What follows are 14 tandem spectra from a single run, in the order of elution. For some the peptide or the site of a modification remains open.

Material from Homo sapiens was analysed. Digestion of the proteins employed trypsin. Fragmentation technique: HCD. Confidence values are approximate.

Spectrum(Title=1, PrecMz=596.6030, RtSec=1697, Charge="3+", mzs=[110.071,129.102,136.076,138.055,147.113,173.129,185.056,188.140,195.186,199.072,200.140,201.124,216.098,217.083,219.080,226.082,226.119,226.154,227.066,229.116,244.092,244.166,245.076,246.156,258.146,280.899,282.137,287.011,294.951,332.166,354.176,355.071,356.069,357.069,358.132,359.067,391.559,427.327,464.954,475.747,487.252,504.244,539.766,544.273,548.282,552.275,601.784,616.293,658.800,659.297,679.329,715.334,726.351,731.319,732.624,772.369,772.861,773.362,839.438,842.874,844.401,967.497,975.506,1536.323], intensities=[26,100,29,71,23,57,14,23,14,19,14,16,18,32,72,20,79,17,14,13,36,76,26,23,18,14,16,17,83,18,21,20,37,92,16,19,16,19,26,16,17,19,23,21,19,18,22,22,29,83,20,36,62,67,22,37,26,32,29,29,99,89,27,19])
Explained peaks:
mz,ion
147.11,y1 +K
244.17,y2 +P
487.25,y4 +EN
616.29,y5 +E
731.32,y6 +D
844.40,y7 +L
544.27,y9++ +DK
601.78,y10++ +D
659.30,y11++ +N(deam)
772.86,y13++ +NL
244.09,b2 +NE
358.13,b3 +N
129.10,y1-H2O
226.15,y2-H2O
226.08,b2-H2O
227.07,b2-NH3
216.10,a2
773.36,y13++ isotope
Best match: NENLN(deam)DDKLDEENPK (0.70) or NEN(deam)LNDDKLDEENPK (0.25)

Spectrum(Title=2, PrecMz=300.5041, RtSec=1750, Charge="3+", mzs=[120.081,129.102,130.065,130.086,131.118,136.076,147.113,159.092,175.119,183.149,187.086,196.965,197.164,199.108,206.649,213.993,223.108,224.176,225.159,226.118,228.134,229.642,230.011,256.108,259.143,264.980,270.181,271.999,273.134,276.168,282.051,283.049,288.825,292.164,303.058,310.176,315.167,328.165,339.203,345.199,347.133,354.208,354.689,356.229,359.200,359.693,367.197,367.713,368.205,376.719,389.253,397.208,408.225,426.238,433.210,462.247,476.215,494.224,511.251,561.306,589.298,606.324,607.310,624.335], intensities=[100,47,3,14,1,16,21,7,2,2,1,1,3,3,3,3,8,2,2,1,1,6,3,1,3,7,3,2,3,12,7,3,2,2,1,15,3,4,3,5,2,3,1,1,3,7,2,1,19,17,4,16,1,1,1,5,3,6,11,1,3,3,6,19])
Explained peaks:
mz,ion
147.11,y1 +K
310.18,y2 +Y
397.21,y3 +S
199.11,y3++
511.25,y4 +N
624.34,y5 +L
376.72,y6++ +K
276.17,b2 +FK
389.25,b3 +L
129.10,y1-H2O
130.09,y1-NH3
292.16,y2-H2O
494.22,y4-NH3
606.32,y5-H2O
607.31,y5-NH3
367.71,y6-H2O++
368.21,y6-NH3++
259.14,b2-NH3
228.13,internal LN
315.17,internal LNS
356.23,internal KLN
120.08,imm. F
136.08,imm. Y
Best match: FKLNSYK (0.99)
Theoretical neutral mass: 898.4913 Da
Stretches of unproven order: none

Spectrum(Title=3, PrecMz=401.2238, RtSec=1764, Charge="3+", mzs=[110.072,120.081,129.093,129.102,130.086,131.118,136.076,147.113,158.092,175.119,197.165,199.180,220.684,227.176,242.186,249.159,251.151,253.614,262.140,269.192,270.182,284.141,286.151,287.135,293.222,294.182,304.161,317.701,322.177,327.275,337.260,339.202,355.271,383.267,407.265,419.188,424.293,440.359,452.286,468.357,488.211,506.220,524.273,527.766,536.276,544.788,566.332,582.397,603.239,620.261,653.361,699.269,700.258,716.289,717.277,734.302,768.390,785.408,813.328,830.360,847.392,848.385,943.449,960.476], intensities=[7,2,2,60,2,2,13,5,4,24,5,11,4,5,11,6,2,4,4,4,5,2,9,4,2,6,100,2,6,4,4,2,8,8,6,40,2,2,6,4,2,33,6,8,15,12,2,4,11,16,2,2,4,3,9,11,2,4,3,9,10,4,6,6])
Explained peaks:
mz,ion
175.12,y1 +R
304.16,y2 +E
419.19,y3 +D
506.22,y4 +S
253.61,y4++
620.26,y5 +N
734.30,y6 +N
847.39,y7 +L
960.48,y8 +L
544.79,y9++ +K
242.19,b2 +IK
355.27,b3 +L
468.36,b4 +L
582.40,b5 +N
158.09,y1-NH3
286.15,y2-H2O
287.14,y2-NH3
488.21,y4-H2O
603.24,y5-NH3
716.29,y6-H2O
717.28,y6-NH3
830.36,y7-NH3
943.45,y8-NH3
536.28,y9-NH3++
337.26,b3-H2O
327.28,a3
440.36,a4
199.18,internal LL-CO
227.18,internal LL
Best match: IKLLNNSDER (0.99)
Theoretical neutral mass: 1200.6463 Da
Stretches of unproven order: none

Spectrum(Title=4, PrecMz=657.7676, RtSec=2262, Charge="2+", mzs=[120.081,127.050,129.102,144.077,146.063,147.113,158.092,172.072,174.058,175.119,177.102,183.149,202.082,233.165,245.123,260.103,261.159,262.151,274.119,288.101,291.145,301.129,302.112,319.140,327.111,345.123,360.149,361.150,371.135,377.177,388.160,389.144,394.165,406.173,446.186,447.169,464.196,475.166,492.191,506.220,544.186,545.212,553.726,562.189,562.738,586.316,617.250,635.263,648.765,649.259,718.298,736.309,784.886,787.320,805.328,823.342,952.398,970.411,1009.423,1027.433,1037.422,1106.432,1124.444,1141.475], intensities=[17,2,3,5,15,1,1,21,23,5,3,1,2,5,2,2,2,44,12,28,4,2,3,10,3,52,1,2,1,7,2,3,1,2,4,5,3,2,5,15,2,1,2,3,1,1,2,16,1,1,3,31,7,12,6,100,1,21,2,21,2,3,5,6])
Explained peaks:
mz,ion
175.12,y1 +R
262.15,y2 +S
377.18,y3 +D
506.22,y4 +E
635.26,y5 +E
736.31,y6 +T
823.34,y7 +S
970.41,y8 +F
1027.43,y9 +G
1141.48,y10 +N
174.06,b1 +(ac)-M
288.10,b2 +N
345.12,b3 +G
492.19,b4 +F
158.09,y1-NH3
245.12,y2-NH3
360.15,y3-NH3
617.25,y5-H2O
718.30,y6-H2O
805.33,y7-H2O
952.40,y8-H2O
1009.42,y9-H2O
1124.44,y10-NH3
327.11,b3-H2O
475.17,b4-NH3
146.06,a1
464.20,a4
648.77,prec-H2O++
649.26,prec-NH3++
144.08,internal NG-CO
172.07,internal NG
319.14,internal NGF
406.17,internal NGFS
447.17,internal STEE
120.08,imm. F
Best match: (ac)-MNGFSTEEDSR (0.99)
Theoretical neutral mass: 1313.5194 Da
Stretches of unproven order: none

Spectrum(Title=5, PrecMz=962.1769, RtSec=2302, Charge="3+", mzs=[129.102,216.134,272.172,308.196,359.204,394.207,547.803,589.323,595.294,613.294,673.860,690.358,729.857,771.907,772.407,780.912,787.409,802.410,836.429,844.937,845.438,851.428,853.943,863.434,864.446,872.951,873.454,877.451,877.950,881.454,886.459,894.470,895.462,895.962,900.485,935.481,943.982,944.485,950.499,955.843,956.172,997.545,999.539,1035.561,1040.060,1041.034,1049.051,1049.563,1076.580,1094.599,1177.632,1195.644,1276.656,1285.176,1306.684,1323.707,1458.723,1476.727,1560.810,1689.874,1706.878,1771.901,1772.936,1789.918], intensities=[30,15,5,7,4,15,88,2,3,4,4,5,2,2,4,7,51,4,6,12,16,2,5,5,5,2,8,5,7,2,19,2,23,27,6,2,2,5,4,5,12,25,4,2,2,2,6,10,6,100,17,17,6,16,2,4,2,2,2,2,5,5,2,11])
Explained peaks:
mz,ion
272.17,y2 +PR
359.20,y3 +S
690.36,y6 +PYA
787.41,y7 +P
394.21,y7++
900.49,y8 +L
997.55,y9 +P
1094.60,y10 +P
547.80,y10++
1195.64,y11 +T
1323.71,y12 +Q
1706.88,y16
853.94,y16++
1285.18,y24++
1076.58,b10
1177.63,b11 +T
589.32,b11++
1560.81,b15
780.91,b15++
844.94,b16++ +Q
1789.92,b17 +T
895.46,b17++
943.98,b18++ +P
1049.05,b20++ +PL
1306.68,b25++
1689.87,y16-NH3
845.44,y16-NH3++
895.96,y17-NH3++
1276.66,y24-NH3++
771.91,b15-H2O++
772.41,b15-NH3++
836.43,b16-NH3++
1771.90,b17-H2O
886.46,b17-H2O++
935.48,b18-NH3++
1040.06,b20-H2O++
955.84,prec-H2O+++
956.17,prec-NH3+++
216.13,internal SK
308.20,internal PPL
613.29,internal PASQQT
944.49,b18++ isotope
Best match: VSKPSQLQAHTPASQQTPPLPPYASPR selected as M+1 (0.90)
Theoretical neutral mass: 2882.5039 Da
Stretches of unproven order: V1-K3, P4-H10, P12-Q15, P22-A24, P26-R27

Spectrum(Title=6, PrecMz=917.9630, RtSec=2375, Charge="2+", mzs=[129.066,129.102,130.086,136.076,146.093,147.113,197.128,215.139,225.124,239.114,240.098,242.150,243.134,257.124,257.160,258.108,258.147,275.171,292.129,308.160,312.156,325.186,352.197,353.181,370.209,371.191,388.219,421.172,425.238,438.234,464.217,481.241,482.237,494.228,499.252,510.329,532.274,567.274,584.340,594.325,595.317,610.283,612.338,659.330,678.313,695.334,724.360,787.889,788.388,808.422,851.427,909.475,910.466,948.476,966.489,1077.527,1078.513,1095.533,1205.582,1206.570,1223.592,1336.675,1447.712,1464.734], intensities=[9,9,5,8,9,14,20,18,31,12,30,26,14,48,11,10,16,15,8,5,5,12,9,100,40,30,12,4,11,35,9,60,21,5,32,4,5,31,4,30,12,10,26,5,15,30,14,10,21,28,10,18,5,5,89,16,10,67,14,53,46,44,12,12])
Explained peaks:
mz,ion
147.11,y1 +K
275.17,y2 +Q
438.23,y3 +Y
567.27,y4 +E
695.33,y5 +Q
808.42,y6 +L
909.48,y7 +T
966.49,y8 +G
1095.53,y9 +E
1223.59,y10 +Q
1336.68,y11 +L
1464.73,y12 +Q
243.13,b2 +Q(deam)L
371.19,b3 +Q
499.25,b4 +Q
612.34,b5 +L
129.10,y1-H2O
130.09,y1-NH3
257.16,y2-H2O
258.15,y2-NH3
678.31,y5-NH3
948.48,y8-H2O
1077.53,y9-H2O
1078.51,y9-NH3
1205.58,y10-H2O
1206.57,y10-NH3
1447.71,y12-NH3
724.36,y12-NH3++
787.89,y13-H2O++
788.39,y13-NH3++
225.12,b2-H2O
353.18,b3-H2O
481.24,b4-H2O
594.33,b5-H2O
851.43,b7-H2O
215.14,a2
584.34,a5
240.10,internal QE-H2O
242.15,internal LQ
257.12,internal QQ
258.11,internal QE
292.13,internal YQ
370.21,internal LQQ
421.17,internal QEY
136.08,imm. Y
Best match: Q(deam)LQQLQEGTLQEYQK (0.95)
Theoretical neutral mass: 1833.9109 Da
Stretches of unproven order: Q1-L2

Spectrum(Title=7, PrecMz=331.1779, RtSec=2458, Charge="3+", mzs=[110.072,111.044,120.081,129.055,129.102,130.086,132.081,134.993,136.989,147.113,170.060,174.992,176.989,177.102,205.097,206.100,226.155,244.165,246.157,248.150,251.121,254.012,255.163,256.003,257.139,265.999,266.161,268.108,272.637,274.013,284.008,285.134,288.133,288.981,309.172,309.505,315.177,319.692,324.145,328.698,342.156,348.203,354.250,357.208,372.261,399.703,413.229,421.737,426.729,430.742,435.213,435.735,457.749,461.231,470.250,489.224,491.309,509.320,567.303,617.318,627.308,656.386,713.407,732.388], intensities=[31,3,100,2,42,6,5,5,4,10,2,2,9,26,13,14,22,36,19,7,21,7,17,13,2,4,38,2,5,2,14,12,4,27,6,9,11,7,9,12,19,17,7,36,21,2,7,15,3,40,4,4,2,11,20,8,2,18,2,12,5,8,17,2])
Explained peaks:
mz,ion
147.11,y1 +K
244.17,y2 +P
372.26,y3 +K
509.32,y4 +H
255.16,y4++
656.39,y5 +F
328.70,y5++
713.41,y6 +G
357.21,y6++
430.74,y7++ +F
129.10,y1-H2O
130.09,y1-NH3
226.16,y2-H2O
354.25,y3-H2O
491.31,y4-H2O
251.12,a2
177.10,internal FG-CO
205.10,internal FG
257.14,internal FH-CO
266.16,internal HK
285.13,internal FH
342.16,internal GFH
413.23,internal FHK
470.25,internal GFHK
489.22,internal FGFH
110.07,imm. H
120.08,imm. F
Best match: MFGFHKPK (0.99)
Theoretical neutral mass: 990.5109 Da
Stretches of unproven order: none

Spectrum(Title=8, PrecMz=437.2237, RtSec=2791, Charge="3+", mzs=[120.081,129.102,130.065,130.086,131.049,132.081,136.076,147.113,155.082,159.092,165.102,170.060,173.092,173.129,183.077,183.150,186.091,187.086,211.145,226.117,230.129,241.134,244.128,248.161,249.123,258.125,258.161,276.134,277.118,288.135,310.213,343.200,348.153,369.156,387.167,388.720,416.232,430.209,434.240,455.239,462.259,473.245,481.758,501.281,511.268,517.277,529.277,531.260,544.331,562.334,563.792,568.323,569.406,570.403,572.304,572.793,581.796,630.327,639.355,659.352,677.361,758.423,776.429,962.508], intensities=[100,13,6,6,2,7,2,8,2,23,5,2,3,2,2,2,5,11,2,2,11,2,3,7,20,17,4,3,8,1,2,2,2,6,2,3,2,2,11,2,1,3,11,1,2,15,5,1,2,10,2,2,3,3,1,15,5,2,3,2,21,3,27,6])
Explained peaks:
mz,ion
147.11,y1 +K
248.16,y2 +T
434.24,y3 +W
562.33,y4 +K
677.36,y5 +D
776.43,y6 +V
388.72,y6++
962.51,y7 +W
481.76,y7++
517.28,y8++ +A
581.80,y9++ +Q(deam)
277.12,b2 +FQ(deam)
348.15,b3 +A
129.10,y1-H2O
130.09,y1-NH3
416.23,y3-H2O
659.35,y5-H2O
758.42,y6-H2O
473.25,y7-NH3++
572.79,y9-H2O++
249.12,a2
230.13,internal AW-CO
244.13,internal DK
258.13,internal AW
288.14,internal WT
343.20,internal VDK
387.17,internal Q(deam)AW
430.21,internal DKW
529.28,internal WVDK
531.26,internal DKWT
120.08,imm. F
159.09,imm. W
Best match: FQ(deam)AWVDKWTK (0.99)
Theoretical neutral mass: 1308.6503 Da
Stretches of unproven order: none

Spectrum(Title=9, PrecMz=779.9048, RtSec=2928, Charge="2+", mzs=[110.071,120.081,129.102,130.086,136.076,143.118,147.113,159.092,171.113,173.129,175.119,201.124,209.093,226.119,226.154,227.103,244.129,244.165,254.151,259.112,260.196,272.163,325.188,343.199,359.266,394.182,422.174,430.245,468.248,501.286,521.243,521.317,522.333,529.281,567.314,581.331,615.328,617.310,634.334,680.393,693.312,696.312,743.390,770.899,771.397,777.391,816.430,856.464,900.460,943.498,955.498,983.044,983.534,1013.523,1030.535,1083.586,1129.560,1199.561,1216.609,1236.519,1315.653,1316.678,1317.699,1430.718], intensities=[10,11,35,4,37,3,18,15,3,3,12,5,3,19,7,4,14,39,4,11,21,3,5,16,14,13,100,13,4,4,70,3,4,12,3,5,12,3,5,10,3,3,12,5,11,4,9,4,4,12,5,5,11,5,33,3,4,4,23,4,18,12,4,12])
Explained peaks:
mz,ion
147.11,y1 +K
244.17,y2 +P
430.25,y3 +W
615.33,y5 +GQ
743.39,y6 +Q
856.46,y7 +I
943.50,y8 +S
1030.54,y9 +S
1216.61,y10 +W
1430.72,y12 +DV
244.13,b2 +KD
343.20,b3 +V
529.28,b4 +W
816.43,b7 +SSI
1129.56,b10 +QGQ
1315.65,b11 +W
129.10,y1-H2O
130.09,y1-NH3
226.15,y2-H2O
1013.52,y9-NH3
226.12,b2-H2O
227.10,b2-NH3
325.19,b3-H2O
501.29,a4
770.90,prec-H2O++
771.40,prec-NH3++
173.13,internal SI-CO
201.12,internal SI
159.09,imm. W
Best match: KDVWSSIQGQWPK (0.99)
Theoretical neutral mass: 1557.7940 Da
Stretches of unproven order: G9-Q10

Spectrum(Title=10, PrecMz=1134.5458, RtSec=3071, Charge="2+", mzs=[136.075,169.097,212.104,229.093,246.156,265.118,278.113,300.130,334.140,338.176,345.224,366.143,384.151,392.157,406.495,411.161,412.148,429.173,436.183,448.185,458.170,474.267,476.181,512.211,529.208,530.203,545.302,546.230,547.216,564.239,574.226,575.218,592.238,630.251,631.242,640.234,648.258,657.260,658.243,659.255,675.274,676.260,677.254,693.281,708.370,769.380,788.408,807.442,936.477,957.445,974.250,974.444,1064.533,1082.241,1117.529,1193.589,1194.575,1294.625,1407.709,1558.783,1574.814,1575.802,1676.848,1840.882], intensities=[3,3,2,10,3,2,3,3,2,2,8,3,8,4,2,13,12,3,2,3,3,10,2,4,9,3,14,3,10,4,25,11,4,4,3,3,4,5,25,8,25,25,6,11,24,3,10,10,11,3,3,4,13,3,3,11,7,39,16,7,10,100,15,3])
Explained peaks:
mz,ion
246.16,y2 +AR
345.22,y3 +V
474.27,y4 +Q(deam)
545.30,y5 +A
708.37,y6 +Y
807.44,y7 +V
936.48,y8 +E
1064.53,y9 +Q
1193.59,y10 +E
1294.63,y11 +T
1407.71,y12 +L
1575.80,y14 +PA
788.41,y14++
1676.85,y15 +T
429.17,b5
592.24,b6 +Y
693.28,b7 +T
974.44,b10 +PAL
1558.78,y14-NH3
411.16,b5-H2O
412.15,b5-NH3
574.23,b6-H2O
575.22,b6-NH3
675.27,b7-H2O
676.26,b7-NH3
957.45,b10-NH3
564.24,a6
169.10,internal PA
229.09,internal GGN
265.12,internal YT
278.11,internal NY
300.13,internal AGGN
392.16,internal GGNY
436.18,internal GNYT
136.08,imm. Y
Best match: EAGGNYTPALTEQEVYAQ(deam)VAR (0.99)
Theoretical neutral mass: 2267.0706 Da
Stretches of unproven order: E1-N5, P8-A9, A20-R21

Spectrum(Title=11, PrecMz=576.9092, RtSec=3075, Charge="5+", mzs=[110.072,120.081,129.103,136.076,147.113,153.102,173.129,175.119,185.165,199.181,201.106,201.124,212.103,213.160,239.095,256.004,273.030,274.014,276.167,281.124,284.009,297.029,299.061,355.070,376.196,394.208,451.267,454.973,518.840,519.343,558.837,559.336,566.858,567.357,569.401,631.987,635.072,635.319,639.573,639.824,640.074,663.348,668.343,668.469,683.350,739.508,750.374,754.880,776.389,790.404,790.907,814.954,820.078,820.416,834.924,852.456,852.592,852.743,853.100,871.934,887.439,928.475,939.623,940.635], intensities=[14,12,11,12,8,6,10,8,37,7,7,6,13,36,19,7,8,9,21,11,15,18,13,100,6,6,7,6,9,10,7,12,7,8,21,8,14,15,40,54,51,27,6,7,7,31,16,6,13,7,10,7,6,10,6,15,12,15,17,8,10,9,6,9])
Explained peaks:
mz,ion
175.12,y1 +R
451.27,y3 +IY
663.35,y5 +PD
750.37,y6 +S
887.44,y7 +H
754.88,y13++
790.40,y14++ +A
871.93,y15++ +Y
928.48,y16++ +L
776.39,y20+++
820.08,y21+++ +M
213.16,b2 +VL
185.17,a2
110.07,imm. H
136.08,imm. Y
790.91,y14++ isotope
820.42,y21+++ isotope
Best match: VLIPMDDKLLYAGHVQTVHSPDIYR (0.99)
Theoretical neutral mass: 2879.5004 Da
Stretches of unproven order: V1-L2, I3-P4, D6-L9, G13-V18, P21-D22, I23-Y24
Likely also present: NPSIAVPIVLK/2 at m/z 575.86, with y1 147.11, b2 212.10, y5 569.40, y6 668.47, y7 739.51, y8 852.59, y9 939.62

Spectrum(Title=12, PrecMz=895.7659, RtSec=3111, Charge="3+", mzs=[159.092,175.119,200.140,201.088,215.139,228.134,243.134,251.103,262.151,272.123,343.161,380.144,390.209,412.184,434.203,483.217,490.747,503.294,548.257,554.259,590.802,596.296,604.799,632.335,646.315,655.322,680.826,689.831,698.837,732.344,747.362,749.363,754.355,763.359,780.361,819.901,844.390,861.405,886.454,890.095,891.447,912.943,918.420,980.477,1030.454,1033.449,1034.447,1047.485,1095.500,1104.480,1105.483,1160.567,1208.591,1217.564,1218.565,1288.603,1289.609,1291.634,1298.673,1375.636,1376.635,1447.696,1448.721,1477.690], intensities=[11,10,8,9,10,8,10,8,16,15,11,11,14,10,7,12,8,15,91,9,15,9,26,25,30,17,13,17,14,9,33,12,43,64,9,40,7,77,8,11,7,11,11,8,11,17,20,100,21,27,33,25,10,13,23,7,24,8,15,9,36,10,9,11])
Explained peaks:
mz,ion
175.12,y1 +R
262.15,y2 +S
390.21,y3 +Q
503.29,y4 +L
632.34,y5 +E
747.36,y6 +D
861.41,y7 +N
1047.49,y8 +W
1160.57,y9 +L
1289.61,y10 +E
1376.64,y11 +S
1477.69,y12 +T
243.13,b2 +LE
780.36,b6
434.20,b7++ +S
980.48,b8 +I
490.75,b8++
1095.50,b9 +D
548.26,b9++
1208.59,b10 +I
604.80,b10++
655.32,b11++ +T
698.84,b12++ +S
763.36,b13++ +E
819.90,b14++ +L
912.94,b15++ +W
1030.45,y8-NH3
1291.63,b11-H2O
646.32,b11-H2O++
689.83,b12-H2O++
754.36,b13-H2O++
215.14,a2
159.09,imm. W
Best match: LEEDRHSIDITSELWNDELQSR (0.99)
Theoretical neutral mass: 2684.2678 Da
Stretches of unproven order: L1-E2, E3-H6

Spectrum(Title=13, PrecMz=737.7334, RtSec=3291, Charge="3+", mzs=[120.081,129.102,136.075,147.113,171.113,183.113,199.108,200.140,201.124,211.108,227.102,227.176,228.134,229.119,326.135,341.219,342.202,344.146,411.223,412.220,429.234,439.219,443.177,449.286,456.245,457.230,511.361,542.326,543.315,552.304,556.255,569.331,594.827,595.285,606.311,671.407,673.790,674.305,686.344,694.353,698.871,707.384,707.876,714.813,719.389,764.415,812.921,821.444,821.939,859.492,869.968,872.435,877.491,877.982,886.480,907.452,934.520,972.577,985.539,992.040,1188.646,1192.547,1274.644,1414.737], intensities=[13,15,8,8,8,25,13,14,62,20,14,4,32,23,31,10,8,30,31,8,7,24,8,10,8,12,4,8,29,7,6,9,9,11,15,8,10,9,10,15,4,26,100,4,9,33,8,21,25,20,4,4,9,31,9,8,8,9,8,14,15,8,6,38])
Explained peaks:
mz,ion
147.11,y1 +K
543.32,y5
671.41,y6 +K
859.49,y8 +ST
972.58,y9 +L
1188.65,y11 +SE
594.83,y11++
1414.74,y13 +PE
707.88,y13++
764.42,y14++ +L
821.44,y15++ +N
877.98,y16++ +L
934.52,y17++ +I
992.04,y18++ +D
229.12,b2 +EV
344.15,b3 +D
457.23,b4 +I
129.10,y1-H2O
429.23,y4-NH3
698.87,y13-H2O++
812.92,y15-NH3++
211.11,b2-H2O
326.14,b3-H2O
439.22,b4-H2O
552.30,b5-H2O
201.12,a2
171.11,internal GL
199.11,internal PE-CO
200.14,internal LN-CO
227.10,internal PE
227.18,internal IL
228.13,internal LN
341.22,internal ILN
342.20,internal DIL
443.18,internal PESE
456.25,internal DILN
821.94,y15++ isotope
Best match: EVDILNLPESELSTKPGLQ(deam)K (0.99)
Theoretical neutral mass: 2210.1682 Da
Stretches of unproven order: E1-V2, P8-E9, S10-E11, S13-T14, P16-Q19

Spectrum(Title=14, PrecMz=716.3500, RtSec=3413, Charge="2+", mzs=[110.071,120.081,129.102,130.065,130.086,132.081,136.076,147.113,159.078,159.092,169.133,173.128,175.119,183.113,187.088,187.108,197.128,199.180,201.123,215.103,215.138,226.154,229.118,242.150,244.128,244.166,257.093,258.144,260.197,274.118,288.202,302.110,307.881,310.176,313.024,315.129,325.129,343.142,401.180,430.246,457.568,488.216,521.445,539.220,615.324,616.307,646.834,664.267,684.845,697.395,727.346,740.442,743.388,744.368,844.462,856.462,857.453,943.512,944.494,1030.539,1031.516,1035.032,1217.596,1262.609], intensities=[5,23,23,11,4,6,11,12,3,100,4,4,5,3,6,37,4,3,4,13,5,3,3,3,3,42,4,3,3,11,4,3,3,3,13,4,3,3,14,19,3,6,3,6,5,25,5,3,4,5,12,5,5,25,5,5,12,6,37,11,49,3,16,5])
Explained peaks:
mz,ion
147.11,y1 +K
244.17,y2 +P
430.25,y3 +W
616.31,y5 +GQ(deam)
744.37,y6 +Q
857.45,y7 +I
944.49,y8 +S
1031.52,y9 +S
1217.60,y10 +W
215.10,b2 +DV
401.18,b3 +W
488.22,b4 +S
129.10,y1-H2O
130.09,y1-NH3
226.15,y2-H2O
727.35,y6-NH3
187.11,a2
173.13,internal SI-CO
183.11,internal SI-H2O
201.12,internal SI
242.15,internal IQ
274.12,internal WS
315.13,internal QGQ(deam)
159.09,imm. W
Best match: DVWSSIQGQ(deam)WPK (0.95)
Theoretical neutral mass: 1430.6830 Da
Stretches of unproven order: D1-V2, G8-Q9